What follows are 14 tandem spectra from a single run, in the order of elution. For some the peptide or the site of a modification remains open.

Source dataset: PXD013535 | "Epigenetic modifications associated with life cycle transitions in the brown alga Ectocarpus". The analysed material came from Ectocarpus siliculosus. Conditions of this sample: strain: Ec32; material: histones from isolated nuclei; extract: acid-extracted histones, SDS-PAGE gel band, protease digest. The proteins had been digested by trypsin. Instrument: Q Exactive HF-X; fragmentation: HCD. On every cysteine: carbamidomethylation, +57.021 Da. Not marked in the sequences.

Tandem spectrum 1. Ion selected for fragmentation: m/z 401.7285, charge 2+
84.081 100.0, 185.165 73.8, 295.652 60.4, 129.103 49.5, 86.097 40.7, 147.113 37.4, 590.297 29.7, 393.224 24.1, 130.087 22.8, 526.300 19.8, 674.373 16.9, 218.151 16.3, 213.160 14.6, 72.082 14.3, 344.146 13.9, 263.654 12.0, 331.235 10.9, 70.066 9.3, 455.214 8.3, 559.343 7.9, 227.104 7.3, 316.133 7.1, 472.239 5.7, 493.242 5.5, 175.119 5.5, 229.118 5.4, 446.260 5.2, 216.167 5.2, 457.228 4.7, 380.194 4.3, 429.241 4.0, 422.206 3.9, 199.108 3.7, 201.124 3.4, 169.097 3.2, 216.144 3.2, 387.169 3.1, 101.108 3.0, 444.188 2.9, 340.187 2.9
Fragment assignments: 147.113: y1 +K, 422.206: y4 +M[Oxidation]AG, 493.242: y5 +A, 590.297: y6 +P, 295.652: y6²⁺, 213.160: b2 +VI, 129.103: y1-H2O, 130.087: y1-NH3, 526.300: y6-CH4SO, 263.654: y6-CH4SO²⁺, 185.165: a2, 169.097: int(PA), 316.133: int(PAM[Oxidation]), 387.169: int(PAM[Oxidation]A), 444.188: int(PAM[Oxidation]AG), 70.066: imm(P), 72.082: imm(V), 84.081: imm(K-NH3), 86.097: imm(L/I), 101.108: imm(K)
Ranking:
  VIPAM[Oxidation]AGK (0.95)
Bonds covered: 4 of 7; Taxon: Ectocarpus siliculosus; Measured neutral mass: 801.442 Da
Probably co-isolated: KDLDLAK, 2+, precursor 401.74. Ions: 218.151: y2, 331.235: y3, 446.260: y4, 472.239: b4, 559.343: y5, 674.373: y6

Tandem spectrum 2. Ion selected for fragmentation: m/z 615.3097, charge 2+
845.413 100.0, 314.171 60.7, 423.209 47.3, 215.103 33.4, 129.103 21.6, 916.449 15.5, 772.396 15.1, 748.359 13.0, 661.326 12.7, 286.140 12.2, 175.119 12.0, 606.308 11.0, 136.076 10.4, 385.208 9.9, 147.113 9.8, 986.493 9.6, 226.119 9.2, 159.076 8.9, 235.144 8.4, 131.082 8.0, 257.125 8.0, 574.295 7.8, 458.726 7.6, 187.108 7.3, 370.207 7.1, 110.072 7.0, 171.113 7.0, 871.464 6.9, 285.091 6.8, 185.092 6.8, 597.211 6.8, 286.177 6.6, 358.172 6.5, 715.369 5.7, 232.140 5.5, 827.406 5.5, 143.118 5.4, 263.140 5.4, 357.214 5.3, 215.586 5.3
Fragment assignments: 147.113: y1 +K, 574.295: y8, 661.326: y9 +S, 748.359: y10 +S, 845.413: y11 +P, 423.209: y11²⁺, 916.449: y12 +A, 458.726: y12²⁺, 215.103: b2 +VD, 314.171: b3 +V, 385.208: b4 +A, 129.103: y1-H2O, 187.108: a2, 286.177: a3, 357.214: a4, 606.308: p-H2O²⁺, 143.118: int(VA-CO), 171.113: int(VA), 185.092: int(PS), 257.125: int(GGAA), 286.140: int(DVA)
Ranking:
  VDVAPSSGGGGGAAK (0.99)
Bonds covered: 7 of 14; Taxon: Ectocarpus siliculosus; Measured neutral mass: 1228.605 Da

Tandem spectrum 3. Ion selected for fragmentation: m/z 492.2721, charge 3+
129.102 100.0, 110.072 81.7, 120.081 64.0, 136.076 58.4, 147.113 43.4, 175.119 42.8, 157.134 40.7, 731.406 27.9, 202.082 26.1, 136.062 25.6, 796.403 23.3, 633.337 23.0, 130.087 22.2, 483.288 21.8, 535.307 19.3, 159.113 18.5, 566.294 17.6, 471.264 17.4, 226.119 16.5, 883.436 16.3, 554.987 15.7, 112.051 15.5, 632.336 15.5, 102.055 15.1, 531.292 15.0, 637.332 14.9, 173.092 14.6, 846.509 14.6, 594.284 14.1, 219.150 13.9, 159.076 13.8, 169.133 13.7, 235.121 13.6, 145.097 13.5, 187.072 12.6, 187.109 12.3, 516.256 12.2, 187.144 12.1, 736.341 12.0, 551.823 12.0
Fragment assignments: 147.113: y1 +K, 731.406: y6, 535.307: y9²⁺ +PQL, 129.102: y1-H2O, 130.087: y1-NH3, 226.119: b2-NH3, 102.055: imm(E), 136.076: imm(Y)
Ranking:
  NKYPQLGEELRK (0.90)
Bonds covered: 3 of 11; Taxon: Ectocarpus siliculosus; Measured neutral mass: 1473.794 Da

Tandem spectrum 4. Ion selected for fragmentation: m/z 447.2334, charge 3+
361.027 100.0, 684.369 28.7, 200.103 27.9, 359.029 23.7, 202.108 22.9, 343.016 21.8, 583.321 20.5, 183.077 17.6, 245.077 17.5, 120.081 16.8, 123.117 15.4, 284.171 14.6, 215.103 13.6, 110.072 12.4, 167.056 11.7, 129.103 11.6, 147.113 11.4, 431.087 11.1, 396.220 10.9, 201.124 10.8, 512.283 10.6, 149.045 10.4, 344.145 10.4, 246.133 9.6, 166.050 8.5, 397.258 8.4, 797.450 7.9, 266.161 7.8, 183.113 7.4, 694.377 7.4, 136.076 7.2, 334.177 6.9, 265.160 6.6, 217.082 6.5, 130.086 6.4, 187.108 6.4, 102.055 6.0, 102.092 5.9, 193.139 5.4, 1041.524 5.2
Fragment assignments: 147.113: y1 +K, 284.171: y2 +H, 397.258: y3 +L, 512.283: y4 +D, 583.321: y5 +A, 684.369: y6 +T, 797.450: y7 +L, 1041.524: y9 +DE, 200.103: b2 +AQ, 129.103: y1-H2O, 130.086: y1-NH3, 266.161: y2-H2O, 334.177: y6-NH3²⁺, 183.077: b2-NH3, 344.145: int(VDE), 102.055: imm(E), 110.072: imm(H)
Ranking:
  AQVDELTADLHK (0.99)
Bonds covered: 9 of 11; Taxon: Ectocarpus siliculosus; Measured neutral mass: 1338.678 Da

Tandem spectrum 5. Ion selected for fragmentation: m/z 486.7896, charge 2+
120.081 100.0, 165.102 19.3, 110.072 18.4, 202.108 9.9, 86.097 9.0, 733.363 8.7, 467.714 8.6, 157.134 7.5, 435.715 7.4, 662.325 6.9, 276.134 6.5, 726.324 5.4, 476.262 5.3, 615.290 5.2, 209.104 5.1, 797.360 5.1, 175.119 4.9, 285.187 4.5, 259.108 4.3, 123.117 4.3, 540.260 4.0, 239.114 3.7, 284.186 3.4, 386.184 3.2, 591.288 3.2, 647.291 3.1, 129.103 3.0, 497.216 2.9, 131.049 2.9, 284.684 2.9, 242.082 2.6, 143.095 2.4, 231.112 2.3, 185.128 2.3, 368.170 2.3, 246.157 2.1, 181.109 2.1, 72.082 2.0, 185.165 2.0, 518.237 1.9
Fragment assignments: 185.128: b2 +AI, 129.103: y1-H2O, 157.134: a2, 72.082: imm(V), 86.097: imm(L/I)
Ranking:
  AITVDLVNK (0.60)
  another sequence or form (0.40)
Measured neutral mass: 971.565 Da

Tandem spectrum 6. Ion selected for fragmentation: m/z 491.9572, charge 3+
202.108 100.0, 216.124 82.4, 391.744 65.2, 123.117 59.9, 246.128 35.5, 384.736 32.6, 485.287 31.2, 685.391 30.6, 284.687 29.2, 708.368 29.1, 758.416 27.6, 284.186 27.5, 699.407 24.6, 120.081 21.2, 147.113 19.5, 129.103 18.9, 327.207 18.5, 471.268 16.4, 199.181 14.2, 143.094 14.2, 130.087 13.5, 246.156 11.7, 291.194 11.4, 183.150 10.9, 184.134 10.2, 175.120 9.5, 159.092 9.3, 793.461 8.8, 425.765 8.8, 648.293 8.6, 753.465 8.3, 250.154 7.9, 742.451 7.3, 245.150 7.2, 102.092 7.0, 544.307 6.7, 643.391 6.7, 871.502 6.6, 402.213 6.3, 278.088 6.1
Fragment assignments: 147.113: y1 +K, 793.461: y6, 471.268: b4, 129.103: y1-H2O, 130.087: y1-NH3, 120.081: imm(F), 159.092: imm(W)
Ranking:
  REGKPITFWLVK (0.90)
Bonds covered: 3 of 11; Taxon: Ectocarpus siliculosus; Measured neutral mass: 1472.850 Da

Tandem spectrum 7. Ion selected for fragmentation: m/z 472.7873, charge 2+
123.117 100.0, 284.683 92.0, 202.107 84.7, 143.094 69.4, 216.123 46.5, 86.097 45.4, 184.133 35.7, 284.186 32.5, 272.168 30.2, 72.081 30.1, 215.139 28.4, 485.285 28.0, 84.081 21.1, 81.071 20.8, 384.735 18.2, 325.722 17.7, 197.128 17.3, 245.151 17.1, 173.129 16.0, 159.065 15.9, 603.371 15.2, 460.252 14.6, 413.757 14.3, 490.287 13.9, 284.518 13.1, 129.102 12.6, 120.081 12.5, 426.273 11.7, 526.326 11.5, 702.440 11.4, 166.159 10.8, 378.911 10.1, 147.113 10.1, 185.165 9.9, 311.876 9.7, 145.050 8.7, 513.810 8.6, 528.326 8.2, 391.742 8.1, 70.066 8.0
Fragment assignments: 147.113: y1 +K, 490.287: y4 +ETL, 603.371: y5 +I, 702.440: y6 +V, 129.102: y1-H2O, 215.139: a2, 72.081: imm(V), 84.081: imm(K-NH3), 86.097: imm(L/I)
Ranking:
  EIVIETLK (0.99)
Bonds covered: 4 of 7; Taxon: Ectocarpus siliculosus; Measured neutral mass: 943.560 Da

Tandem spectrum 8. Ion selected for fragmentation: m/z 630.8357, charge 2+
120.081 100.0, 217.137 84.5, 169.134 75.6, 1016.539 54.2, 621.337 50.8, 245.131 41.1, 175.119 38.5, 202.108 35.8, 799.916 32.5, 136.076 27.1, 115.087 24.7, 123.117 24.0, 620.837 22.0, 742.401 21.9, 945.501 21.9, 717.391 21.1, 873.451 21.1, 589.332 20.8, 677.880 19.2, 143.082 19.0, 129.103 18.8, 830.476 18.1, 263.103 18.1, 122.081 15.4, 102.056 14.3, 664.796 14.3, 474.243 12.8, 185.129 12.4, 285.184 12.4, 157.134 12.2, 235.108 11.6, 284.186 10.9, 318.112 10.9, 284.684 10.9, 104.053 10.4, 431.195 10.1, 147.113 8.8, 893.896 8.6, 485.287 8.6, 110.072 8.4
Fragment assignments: 175.119: y1 +R, 589.332: y5, 717.391: y6 +Q, 830.476: y7 +L, 945.501: y8 +D, 1016.539: y9 +A, 245.131: b2 +LM, 431.195: b4 +AD, 217.137: a2, 318.112: int(MAD), 102.056: imm(E), 104.053: imm(M)
Ranking:
  LMADLQTELAR (0.99)
Bonds covered: 6 of 10; Taxon: Ectocarpus siliculosus; Measured neutral mass: 1259.657 Da

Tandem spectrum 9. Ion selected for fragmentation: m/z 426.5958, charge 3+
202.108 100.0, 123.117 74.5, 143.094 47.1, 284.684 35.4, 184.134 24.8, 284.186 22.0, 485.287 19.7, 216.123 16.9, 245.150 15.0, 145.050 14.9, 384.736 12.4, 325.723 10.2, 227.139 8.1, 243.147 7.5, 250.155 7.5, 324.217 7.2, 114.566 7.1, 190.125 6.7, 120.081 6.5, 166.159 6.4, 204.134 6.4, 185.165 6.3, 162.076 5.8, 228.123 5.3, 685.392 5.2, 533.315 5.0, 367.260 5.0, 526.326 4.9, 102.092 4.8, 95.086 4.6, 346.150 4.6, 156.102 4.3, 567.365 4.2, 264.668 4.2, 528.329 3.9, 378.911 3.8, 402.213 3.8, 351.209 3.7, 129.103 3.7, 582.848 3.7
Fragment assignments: 204.134: y2 +GK, 351.209: y3 +F, 533.315: y9²⁺, 582.848: y10²⁺ +V, 129.103: y1-H2O, 185.165: a2, 120.081: imm(F)
Ranking:
  IVIRNALFFGK (0.90)
Bonds covered: 4 of 10; Taxon: Ectocarpus siliculosus; Measured neutral mass: 1276.766 Da

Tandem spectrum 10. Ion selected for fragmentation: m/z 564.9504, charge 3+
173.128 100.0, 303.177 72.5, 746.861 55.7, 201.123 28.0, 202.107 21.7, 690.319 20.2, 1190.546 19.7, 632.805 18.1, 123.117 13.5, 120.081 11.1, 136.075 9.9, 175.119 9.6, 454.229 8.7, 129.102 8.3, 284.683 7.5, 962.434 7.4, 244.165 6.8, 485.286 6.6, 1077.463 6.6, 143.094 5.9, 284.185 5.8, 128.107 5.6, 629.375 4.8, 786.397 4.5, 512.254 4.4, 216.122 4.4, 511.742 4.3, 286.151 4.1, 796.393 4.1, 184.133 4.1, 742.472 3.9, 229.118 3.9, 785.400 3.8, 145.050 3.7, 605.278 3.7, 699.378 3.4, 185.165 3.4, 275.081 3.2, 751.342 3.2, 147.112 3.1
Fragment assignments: 175.119: y1 +R, 303.177: y2 +Q, 454.229: y6²⁺, 511.742: y7²⁺ +D, 632.805: y9²⁺ +LE, 690.319: y10²⁺ +D, 746.861: y11²⁺ +I, 796.393: y12²⁺ +V, 201.123: b2 +TV, 286.151: y2-NH3, 173.128: a2, 229.118: int(ID), 605.278: int(DRWF), 120.081: imm(F)
Ranking:
  TVIDLEDRWFDQR (0.99)
Bonds covered: 8 of 12; Taxon: Ectocarpus siliculosus; Measured neutral mass: 1691.829 Da

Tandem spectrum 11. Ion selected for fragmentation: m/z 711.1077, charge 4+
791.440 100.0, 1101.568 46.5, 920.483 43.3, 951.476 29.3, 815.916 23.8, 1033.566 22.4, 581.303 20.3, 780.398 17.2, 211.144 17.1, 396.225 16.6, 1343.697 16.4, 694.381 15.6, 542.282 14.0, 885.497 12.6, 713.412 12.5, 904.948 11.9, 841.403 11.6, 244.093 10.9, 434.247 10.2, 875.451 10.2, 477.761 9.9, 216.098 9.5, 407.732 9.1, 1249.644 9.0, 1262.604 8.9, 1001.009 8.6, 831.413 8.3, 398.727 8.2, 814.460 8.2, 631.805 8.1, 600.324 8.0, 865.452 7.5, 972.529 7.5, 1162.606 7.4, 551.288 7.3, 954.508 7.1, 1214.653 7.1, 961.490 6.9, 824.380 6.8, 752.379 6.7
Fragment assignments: 875.451: y8, 694.381: y13²⁺, 780.398: y15²⁺ +GD, 815.916: y16²⁺ +A, 865.452: y17²⁺ +V, 951.476: y19²⁺ +GD, 1001.009: y20²⁺ +V, 841.403: b8, 824.380: b8-NH3, 244.093: int(AGD)
Ranking:
  LAENAVNEVGDVAGDIKDGVEDAADKVK (0.90)
Bonds covered: 7 of 27; Taxon: Ectocarpus siliculosus; Measured neutral mass: 2840.402 Da
Probably co-isolated: ARPAGFLTASEIEPLSTAFR, 3+, precursor 712.05. Ions: 581.303: y5, 600.324: b6, 713.412: b7, 791.440: y7, 814.460: b8, 885.497: b9, 920.483: y8, 972.529: b10, 1033.566: y9, 1101.568: b11, 1162.606: y10, 1214.653: b12, 1249.644: y11, 1343.697: b13

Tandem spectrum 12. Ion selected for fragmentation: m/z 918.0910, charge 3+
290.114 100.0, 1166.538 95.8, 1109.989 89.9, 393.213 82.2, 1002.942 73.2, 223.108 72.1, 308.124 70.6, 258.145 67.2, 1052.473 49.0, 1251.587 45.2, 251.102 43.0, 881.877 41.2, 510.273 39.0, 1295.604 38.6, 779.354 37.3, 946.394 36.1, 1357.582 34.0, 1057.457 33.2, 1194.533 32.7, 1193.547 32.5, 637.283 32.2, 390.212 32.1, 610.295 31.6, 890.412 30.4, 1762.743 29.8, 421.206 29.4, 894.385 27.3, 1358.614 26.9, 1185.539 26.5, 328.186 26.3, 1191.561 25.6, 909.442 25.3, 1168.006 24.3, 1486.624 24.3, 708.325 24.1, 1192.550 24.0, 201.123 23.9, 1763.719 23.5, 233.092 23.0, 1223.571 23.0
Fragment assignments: 637.283: y5, 708.325: y6 +A, 779.354: y7 +A, 894.385: y8 +D, 1057.457: y9 +Y, 1185.539: y10 +K, 1357.582: y12 +GD, 1486.624: y13 +E, 1762.743: y15 +FE, 881.877: y15²⁺, 946.394: y16²⁺ +E, 1002.942: y17²⁺ +L, 1052.473: y18²⁺ +V, 1109.989: y19²⁺ +D, 1166.538: y20²⁺ +L, 1251.587: y22²⁺ +GL, 251.102: b2 +YS, 308.124: b3 +G, 421.206: b4 +L, 258.145: y2-H2O, 233.092: b2-H2O, 290.114: b3-H2O, 223.108: a2, 393.213: a4, 328.186: int(LDV)
Ranking:
  YSGLLDVLEFEEGDKYDAATMEEK (0.99)
Bonds covered: 16 of 23; Taxon: Ectocarpus siliculosus; Measured neutral mass: 2751.251 Da

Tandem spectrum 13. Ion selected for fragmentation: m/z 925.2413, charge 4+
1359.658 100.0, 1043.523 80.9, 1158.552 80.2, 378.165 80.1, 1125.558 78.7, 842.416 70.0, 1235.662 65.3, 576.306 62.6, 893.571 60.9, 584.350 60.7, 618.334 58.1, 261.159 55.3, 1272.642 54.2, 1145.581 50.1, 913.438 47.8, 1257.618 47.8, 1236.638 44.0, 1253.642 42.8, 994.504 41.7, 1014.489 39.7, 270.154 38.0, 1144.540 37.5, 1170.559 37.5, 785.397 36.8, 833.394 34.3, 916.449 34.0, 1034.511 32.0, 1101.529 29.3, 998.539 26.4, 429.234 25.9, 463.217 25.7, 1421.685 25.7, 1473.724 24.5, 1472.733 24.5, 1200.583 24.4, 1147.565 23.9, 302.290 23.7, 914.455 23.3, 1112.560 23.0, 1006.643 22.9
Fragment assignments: 785.397: y6, 842.416: y7 +G, 913.438: y8 +A, 1014.489: y9 +T, 1101.529: y10 +S, 1158.552: y11 +G, 1257.618: y12 +V, 584.350: b5, 893.571: b8 +PLV, 1006.643: b9 +I
Ranking:
  RIQSVPLVIGQFNEIIDANYGIVGSTAGSNYFVR (0.90)
Bonds covered: 10 of 33; Taxon: Ectocarpus siliculosus; Measured neutral mass: 3696.936 Da

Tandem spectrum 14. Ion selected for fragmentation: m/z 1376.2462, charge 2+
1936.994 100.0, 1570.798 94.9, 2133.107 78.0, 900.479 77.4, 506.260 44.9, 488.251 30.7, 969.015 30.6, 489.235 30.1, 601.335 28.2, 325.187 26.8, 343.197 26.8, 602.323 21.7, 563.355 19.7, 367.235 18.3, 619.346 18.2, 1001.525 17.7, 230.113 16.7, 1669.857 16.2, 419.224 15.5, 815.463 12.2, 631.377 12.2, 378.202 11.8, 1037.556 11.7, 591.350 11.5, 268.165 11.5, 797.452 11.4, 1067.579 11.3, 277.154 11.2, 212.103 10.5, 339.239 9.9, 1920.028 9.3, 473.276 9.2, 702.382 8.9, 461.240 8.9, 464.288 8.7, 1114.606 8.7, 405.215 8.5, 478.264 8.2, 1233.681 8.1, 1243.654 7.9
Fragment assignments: 419.224: y4, 631.377: y6 +LV, 900.479: y9 +PGD, 1001.525: y10 +T, 1114.606: y11 +L, 1243.654: y12 +E, 1570.798: y15 +PTE, 1669.857: y16 +V, 969.015: y19²⁺ +PGL, 230.113: b2 +QT, 343.197: b3 +I, 506.260: b4 +Y, 619.346: b5 +L, 815.463: b7 +PV, 212.103: b2-H2O, 325.187: b3-H2O, 488.251: b4-H2O, 489.235: b4-NH3, 601.335: b5-H2O, 602.323: b5-NH3, 797.452: b7-H2O, 478.264: a4, 591.350: a5, 268.165: int(PGL), 277.154: int(IY), 367.235: int(VPGL), 378.202: int(TIY), 464.288: int(PVPGL), 473.276: int(YLPV), 563.355: int(PVPGLV)
Ranking:
  QTIYLPVPGLVPTEELTPGDLVGTNK (0.99)
Bonds covered: 13 of 25; Taxon: Ectocarpus siliculosus; Measured neutral mass: 2750.478 Da